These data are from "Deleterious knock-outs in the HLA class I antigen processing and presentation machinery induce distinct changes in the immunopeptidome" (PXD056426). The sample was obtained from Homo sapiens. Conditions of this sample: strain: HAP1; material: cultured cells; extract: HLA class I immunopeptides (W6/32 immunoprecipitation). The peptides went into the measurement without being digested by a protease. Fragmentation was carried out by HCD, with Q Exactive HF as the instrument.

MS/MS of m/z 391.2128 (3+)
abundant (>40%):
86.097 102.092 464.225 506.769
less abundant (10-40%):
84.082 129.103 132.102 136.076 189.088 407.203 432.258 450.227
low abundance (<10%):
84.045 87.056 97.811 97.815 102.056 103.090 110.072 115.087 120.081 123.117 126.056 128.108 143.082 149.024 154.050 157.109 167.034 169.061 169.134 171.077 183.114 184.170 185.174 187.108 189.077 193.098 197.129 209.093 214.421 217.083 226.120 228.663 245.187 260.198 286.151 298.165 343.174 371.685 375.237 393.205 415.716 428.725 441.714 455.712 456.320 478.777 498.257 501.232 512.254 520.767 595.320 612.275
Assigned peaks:
84.05: imm E-H2O
86.10: imm L/I
87.06: imm N
102.06: imm E
132.10: y1
245.19: y2
286.15: b2
343.17: b5²⁺
371.69: b6²⁺
407.20: b7²⁺
455.71: b8-NH3²⁺
464.23: b8²⁺
512.25: b9-NH3²⁺
520.77: b9²⁺
Top hit: RENREGANLL
Confidence in the match: 99%
Formula: C47H82N18O17 | Calculated mass: 1170.6105 Da | Precursor mass error: +5.1 ppm | Precursor neutral mass: 1170.617 Da | Order taken from the database: R1-E2, N3-E5